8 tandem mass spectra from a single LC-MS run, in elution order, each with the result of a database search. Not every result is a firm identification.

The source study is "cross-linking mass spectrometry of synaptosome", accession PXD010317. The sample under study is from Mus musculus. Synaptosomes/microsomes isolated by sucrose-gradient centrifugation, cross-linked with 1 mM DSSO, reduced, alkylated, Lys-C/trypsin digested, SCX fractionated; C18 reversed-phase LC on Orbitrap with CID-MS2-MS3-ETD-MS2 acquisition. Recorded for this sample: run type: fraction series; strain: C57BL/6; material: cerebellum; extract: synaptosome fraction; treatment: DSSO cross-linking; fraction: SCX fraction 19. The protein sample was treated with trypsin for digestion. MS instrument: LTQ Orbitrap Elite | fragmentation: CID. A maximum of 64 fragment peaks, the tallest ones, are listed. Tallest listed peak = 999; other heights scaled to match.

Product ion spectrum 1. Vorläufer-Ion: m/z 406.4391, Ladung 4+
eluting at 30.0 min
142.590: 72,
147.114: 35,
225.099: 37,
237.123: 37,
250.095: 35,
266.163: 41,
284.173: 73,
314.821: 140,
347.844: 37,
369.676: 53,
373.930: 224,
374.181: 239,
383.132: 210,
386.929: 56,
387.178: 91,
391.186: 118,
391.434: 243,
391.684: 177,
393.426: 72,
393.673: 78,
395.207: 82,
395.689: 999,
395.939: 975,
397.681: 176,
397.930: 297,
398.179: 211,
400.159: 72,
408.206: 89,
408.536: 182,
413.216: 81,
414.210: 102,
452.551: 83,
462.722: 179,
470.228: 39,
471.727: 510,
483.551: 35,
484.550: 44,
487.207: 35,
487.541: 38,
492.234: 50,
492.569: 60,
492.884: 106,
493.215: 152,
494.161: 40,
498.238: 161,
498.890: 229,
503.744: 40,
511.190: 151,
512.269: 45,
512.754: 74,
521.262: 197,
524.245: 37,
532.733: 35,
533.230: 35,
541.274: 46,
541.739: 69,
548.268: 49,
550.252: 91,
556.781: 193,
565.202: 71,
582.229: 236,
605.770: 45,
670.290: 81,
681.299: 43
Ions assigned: 147.114 is y1 +K; 284.173 is y2 +H; 142.590 is y2++; 413.216 is y3 +E; 541.274 is y4 +Q; 471.727 is y7++ +HTY; 314.821 is y7+++; 521.262 is y8++ +V; 347.844 is y8+++; 556.781 is y9++ +A; 414.210 is y10+++ +Q; 452.551 is y11+++ +D; 498.238 is y12+++ +H; 373.930 is y12++++; 383.132 is b3 +[+43.0058]-SHD; 511.190 is b4 +Q; 582.229 is b5 +A; 681.299 is b6 +V; 541.739 is b9++ +HTY; 605.770 is b10++ +Q; 670.290 is b11++ +E; 492.884 is b12+++ +H; 266.163 is y2-H2O; 395.207 is y3-H2O; 524.245 is y4-NH3; 462.722 is y7-H2O++; 512.754 is y8-NH3++; 548.268 is y9-NH3++; 250.095 is b2-H2O; 494.161 is b4-NH3; 565.202 is b5-NH3; 532.733 is b9-H2O++; 533.230 is b9-NH3++; 374.181 is y12++++ 13C; 493.215 is b12+++ 13C
Interpretation: [+43.0058]-SHDQAVHTYQEHK
Certainty: fairly confident, 85%
Modifications: carbamylation on the N-terminus
Monoisotopic mass: 1621.7233 Da
Error: +2.4 ppm
Backbone bonds with an ion: 10 of 12
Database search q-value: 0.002
Organism: Mus musculus
Residues whose order the peaks leave open: H7-Y9

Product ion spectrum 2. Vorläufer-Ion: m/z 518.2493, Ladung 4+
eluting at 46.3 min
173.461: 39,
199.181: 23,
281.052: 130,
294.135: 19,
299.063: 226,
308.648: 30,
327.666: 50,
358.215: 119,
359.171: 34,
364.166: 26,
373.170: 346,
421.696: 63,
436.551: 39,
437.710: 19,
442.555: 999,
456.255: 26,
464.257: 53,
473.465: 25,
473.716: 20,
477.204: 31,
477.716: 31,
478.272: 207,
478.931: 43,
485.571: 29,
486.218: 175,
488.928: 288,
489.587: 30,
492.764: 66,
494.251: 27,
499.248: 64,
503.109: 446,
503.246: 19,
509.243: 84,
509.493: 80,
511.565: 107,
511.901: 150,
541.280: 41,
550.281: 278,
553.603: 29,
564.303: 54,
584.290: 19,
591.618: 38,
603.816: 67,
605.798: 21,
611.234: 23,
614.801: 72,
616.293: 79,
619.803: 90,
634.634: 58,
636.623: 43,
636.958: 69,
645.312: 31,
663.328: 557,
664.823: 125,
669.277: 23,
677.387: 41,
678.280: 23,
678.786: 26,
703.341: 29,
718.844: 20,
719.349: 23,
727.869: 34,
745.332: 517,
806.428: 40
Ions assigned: 358.215 is y6++; 464.257 is y8++ +PD; 492.764 is y9++ +G; 550.281 is y10++ +S[+27.9949]; 614.801 is y11++ +E; 663.328 is y12++ +P; 442.555 is y12+++; 485.571 is y13+++ +E; 456.255 is b4; 616.293 is b5 +C[+57.0215]; 308.648 is b5++; 745.332 is b6 +E; 373.170 is b6++; 421.696 is b7++ +P; 486.218 is b8++ +E; 678.280 is b12++; 541.280 is y10-H2O++; 605.798 is y11-H2O++; 718.844 is y13-H2O++; 364.166 is b6-H2O++; 669.277 is b12-H2O++; 611.234 is internal PES[+27.9949]GPD; 678.786 is b12++ 13C; 719.349 is y13-H2O++ 13C
Interpretation: LRDAC[+57.0215]EPES[+27.9949]GPDPSTVRR
Certainty: tentative, 40%

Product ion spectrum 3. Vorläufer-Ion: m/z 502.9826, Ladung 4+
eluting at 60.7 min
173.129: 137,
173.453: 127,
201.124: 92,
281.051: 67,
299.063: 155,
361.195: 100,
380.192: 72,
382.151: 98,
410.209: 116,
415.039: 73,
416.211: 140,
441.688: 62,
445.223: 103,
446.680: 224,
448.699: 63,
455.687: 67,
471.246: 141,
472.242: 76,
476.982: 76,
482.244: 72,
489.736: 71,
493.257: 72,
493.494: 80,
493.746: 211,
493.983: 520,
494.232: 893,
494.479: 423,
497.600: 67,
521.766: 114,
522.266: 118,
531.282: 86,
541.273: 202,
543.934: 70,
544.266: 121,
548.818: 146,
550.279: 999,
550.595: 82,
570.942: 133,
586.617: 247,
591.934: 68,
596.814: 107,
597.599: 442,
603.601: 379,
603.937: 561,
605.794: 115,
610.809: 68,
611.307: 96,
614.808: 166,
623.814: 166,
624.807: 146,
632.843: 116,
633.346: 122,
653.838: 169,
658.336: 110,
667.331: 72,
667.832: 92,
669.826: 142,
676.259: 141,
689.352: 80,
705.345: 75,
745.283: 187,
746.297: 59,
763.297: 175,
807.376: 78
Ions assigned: 471.246 is y8++; 521.766 is y9++ +T; 550.279 is y10++ +G; 623.814 is y11++ +F; 416.211 is y11+++; 667.331 is y12++ +S; 445.223 is y12+++; 603.601 is y16+++; 201.124 is b2 +SL; 676.259 is b6; 763.297 is b7 +S; 541.273 is y10-H2O++; 614.808 is y11-H2O++; 745.283 is b7-H2O; 173.129 is a2; 522.266 is y9++ 13C; 603.937 is y16+++ 13C; 667.832 is y12++ 13C
Interpretation: SLC[+57.0215]GEESFGTGSDHIREK
Certainty: fairly confident, 85%
Modifications: carbamidomethylation on C3
Monoisotopic mass: 2007.8956 Da
Error: +2.8 ppm
Backbone bonds with an ion: 6 of 17
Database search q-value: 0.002
Peptide ends: one end was not made by the enzyme
Residues whose order the peaks leave open: S1-L2, C3-E6, G11-K18

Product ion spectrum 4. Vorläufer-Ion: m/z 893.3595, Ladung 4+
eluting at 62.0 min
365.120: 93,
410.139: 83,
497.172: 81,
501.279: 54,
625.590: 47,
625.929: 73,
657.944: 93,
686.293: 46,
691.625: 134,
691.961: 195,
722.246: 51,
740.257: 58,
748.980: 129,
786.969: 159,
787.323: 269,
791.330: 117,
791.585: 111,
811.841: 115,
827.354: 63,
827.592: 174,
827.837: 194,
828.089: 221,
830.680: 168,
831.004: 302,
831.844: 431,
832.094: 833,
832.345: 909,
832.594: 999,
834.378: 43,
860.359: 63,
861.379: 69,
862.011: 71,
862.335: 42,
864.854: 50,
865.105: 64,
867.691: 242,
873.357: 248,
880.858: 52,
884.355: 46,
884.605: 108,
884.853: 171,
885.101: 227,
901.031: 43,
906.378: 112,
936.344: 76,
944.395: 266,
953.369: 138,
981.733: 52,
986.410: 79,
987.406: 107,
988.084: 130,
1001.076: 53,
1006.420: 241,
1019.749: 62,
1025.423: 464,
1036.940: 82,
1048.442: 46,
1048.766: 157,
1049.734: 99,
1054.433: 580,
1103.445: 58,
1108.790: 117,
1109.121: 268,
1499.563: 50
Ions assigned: 834.378 is y6; 1006.420 is y8 +GD; 686.293 is y13++; 811.841 is y16++ +GGH; 625.590 is y18+++ +HD; 986.410 is y19++ +P; 657.944 is y19+++; 1036.940 is y20++ +T; 691.625 is y20+++; 748.980 is y22+++ +GD; 830.680 is y24+++ +MN; 873.357 is y25+++ +Q; 906.378 is y26+++ +V; 944.395 is y27+++ +N; 987.406 is y28+++ +E; 1025.423 is y30+++ +GG; 1054.433 is y31+++ +S; 1108.790 is y32+++ +Y; 831.844 is y32++++; 410.139 is b3 +N[+0.9840]MY; 497.172 is b4 +S; 740.257 is b7 +GGE; 953.369 is b9 +NV; 860.359 is y17-H2O++; 722.246 is b7-H2O; 936.344 is b9-NH3; 625.929 is y18+++ 13C; 691.961 is y20+++ 13C; 832.094 is y32++++ 13C; 832.345 is y32++++ 13C2; 832.594 is y32++++ 13C3; 1109.121 is y32+++ 13C
Interpretation: N[+0.9840]MYSGGENVQMNGDTPHDGGHGGGGHGDC[+57.0215]EELQR
Certainty: fairly confident, 85%
Modifications: deamidation on N1 and carbamidomethylation on C29
Monoisotopic mass: 3569.4015 Da
Error: +2.1 ppm
Backbone bonds with an ion: 16 of 33
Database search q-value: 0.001
Organism: Mus musculus
Residues whose order the peaks leave open: N1-M2, M11-N12, G13-D14, H17-D18, G19-H21, G22-H26, G27-D28, C29-R34

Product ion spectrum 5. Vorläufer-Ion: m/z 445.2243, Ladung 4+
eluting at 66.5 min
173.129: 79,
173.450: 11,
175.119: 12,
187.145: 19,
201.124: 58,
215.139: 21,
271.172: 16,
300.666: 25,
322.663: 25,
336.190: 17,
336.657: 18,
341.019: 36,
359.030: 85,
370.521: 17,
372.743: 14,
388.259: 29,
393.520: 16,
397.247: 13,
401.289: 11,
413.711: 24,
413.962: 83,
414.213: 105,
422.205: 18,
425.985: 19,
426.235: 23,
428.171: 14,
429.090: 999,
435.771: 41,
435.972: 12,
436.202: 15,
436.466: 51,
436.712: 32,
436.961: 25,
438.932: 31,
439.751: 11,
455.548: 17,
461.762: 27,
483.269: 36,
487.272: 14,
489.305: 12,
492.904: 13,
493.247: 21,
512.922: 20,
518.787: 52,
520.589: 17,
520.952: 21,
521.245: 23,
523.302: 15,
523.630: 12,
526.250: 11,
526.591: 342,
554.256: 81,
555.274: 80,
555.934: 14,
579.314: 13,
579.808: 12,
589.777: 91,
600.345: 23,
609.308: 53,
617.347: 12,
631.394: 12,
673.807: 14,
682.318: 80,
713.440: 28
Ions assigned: 554.256 is y9++; 589.777 is y10++ +A; 393.520 is y10+++; 436.202 is y11+++ +Q; 682.318 is y12++ +G; 492.904 is y13+++ +L; 526.591 is y14+++ +T; 201.124 is b2 +TV; 600.345 is b6; 673.807 is y12-NH3++; 397.247 is b4-H2O; 173.129 is a2
Interpretation: TVTLGQAGMHATYYHK
Certainty: leaning, 70%

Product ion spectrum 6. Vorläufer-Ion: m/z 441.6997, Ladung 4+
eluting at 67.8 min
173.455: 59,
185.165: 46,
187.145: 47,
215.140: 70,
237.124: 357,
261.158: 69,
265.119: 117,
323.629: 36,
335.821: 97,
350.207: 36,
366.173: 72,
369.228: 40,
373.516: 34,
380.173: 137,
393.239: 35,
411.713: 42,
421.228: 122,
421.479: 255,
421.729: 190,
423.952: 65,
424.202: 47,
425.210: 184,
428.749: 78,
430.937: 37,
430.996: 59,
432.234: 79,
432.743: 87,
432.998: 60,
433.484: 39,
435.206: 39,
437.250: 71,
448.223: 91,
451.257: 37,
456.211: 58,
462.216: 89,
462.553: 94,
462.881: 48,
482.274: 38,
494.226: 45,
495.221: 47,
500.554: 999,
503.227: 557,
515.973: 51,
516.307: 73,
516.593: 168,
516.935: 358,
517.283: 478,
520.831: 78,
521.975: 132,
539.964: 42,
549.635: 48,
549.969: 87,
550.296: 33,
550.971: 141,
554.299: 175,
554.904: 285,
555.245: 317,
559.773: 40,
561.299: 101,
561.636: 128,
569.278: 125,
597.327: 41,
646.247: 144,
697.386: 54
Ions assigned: no ion series assigned
Interpretation: unknown

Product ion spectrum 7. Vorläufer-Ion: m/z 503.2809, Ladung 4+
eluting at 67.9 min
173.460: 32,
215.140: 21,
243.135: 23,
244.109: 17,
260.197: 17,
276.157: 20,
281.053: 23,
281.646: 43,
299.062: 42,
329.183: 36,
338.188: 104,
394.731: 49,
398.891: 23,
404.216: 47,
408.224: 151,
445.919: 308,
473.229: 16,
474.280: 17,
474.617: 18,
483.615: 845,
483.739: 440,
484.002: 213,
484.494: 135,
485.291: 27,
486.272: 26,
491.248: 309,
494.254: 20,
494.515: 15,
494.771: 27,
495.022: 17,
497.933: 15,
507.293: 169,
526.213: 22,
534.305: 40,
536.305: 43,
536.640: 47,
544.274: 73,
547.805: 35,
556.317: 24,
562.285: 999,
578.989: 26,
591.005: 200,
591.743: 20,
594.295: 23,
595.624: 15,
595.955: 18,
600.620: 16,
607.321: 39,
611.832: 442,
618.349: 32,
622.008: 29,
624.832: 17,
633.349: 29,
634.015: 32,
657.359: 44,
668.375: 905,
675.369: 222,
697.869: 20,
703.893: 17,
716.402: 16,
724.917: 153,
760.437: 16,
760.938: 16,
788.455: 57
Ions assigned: 276.157 is y2 +EK; 404.216 is y3 +Q; 491.248 is y4 +S; 562.285 is y5 +A; 281.646 is y5++; 675.369 is y6 +L; 338.188 is y6++; 788.455 is y7 +L; 394.731 is y7++; 547.805 is b10++; 611.832 is b11++ +Q; 408.224 is b11+++; 668.375 is b12++ +L; 445.919 is b12+++; 724.917 is b13++ +L; 483.615 is b13+++; 760.437 is b14++ +A; 507.293 is b14+++; 536.305 is b15+++ +S; 578.989 is b16+++ +Q; 622.008 is b17+++ +E; 544.274 is y5-H2O; 657.359 is y6-H2O; 329.183 is y6-H2O++; 716.402 is b13-NH3++; 536.640 is b15+++ 13C; 760.938 is b14++ 13C
Interpretation: LLNKPREDGAQLLASQEK
Certainty: fairly confident, 90%
Modifications: none
Monoisotopic mass: 2009.0906 Da
Error: +2.0 ppm
Backbone bonds with an ion: 8 of 17
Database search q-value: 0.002
Organism: Mus musculus
Peptide ends: one end was not made by the enzyme
Residues whose order the peaks leave open: L1-A10

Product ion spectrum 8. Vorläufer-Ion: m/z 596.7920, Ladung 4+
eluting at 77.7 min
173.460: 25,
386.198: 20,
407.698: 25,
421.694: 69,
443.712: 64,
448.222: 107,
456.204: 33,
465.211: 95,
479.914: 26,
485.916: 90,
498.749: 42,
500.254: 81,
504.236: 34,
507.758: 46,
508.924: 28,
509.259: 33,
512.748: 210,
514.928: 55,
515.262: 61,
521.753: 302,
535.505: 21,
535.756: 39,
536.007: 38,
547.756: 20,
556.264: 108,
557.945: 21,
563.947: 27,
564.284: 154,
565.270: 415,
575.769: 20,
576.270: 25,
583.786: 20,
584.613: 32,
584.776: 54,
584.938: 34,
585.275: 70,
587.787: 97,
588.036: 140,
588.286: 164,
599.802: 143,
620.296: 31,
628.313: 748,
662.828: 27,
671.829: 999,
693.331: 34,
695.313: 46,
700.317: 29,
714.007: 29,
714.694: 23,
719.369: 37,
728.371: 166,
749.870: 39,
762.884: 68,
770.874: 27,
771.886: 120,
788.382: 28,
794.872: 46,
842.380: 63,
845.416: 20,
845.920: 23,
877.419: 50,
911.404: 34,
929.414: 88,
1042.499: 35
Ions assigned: 386.198 is y6++; 443.712 is y7++ +D; 500.254 is y8++ +I; 564.284 is y9++ +Q; 599.802 is y10++ +A; 628.313 is y11++ +G; 671.829 is y12++ +S; 448.222 is y12+++; 728.371 is y13++ +L; 485.916 is y13+++; 771.886 is y14++ +S; 514.928 is y14+++; 845.416 is y15++ +F; 563.947 is y15+++; 695.313 is b6; 842.380 is b7 +F; 421.694 is b7++; 929.414 is b8 +S; 465.211 is b8++; 1042.499 is b9 +L; 521.753 is b9++; 565.270 is b10++ +S; 693.331 is b13++ +GAQ; 749.870 is b14++ +I; 662.828 is y12-H2O++; 719.369 is y13-H2O++; 762.884 is y14-H2O++; 911.404 is b8-H2O; 456.204 is b8-H2O++; 512.748 is b9-H2O++; 556.264 is b10-H2O++; 584.776 is b11-H2O++; 620.296 is b12-H2O++; 515.262 is y14+++ 13C; 585.275 is b11-H2O++ 13C; 845.920 is y15++ 13C
Interpretation: N[+0.9840]LHQSNFSLSGAQIDDNNPRR
Certainty: leaning, 65%
Also possible: NLHQSN[+0.9840]FSLSGAQIDDNNPRR - doubtful, 25%; NLHQ[+0.9840]SNFSLSGAQIDDNNPRR - doubtful, 10%
Organism: Mus musculus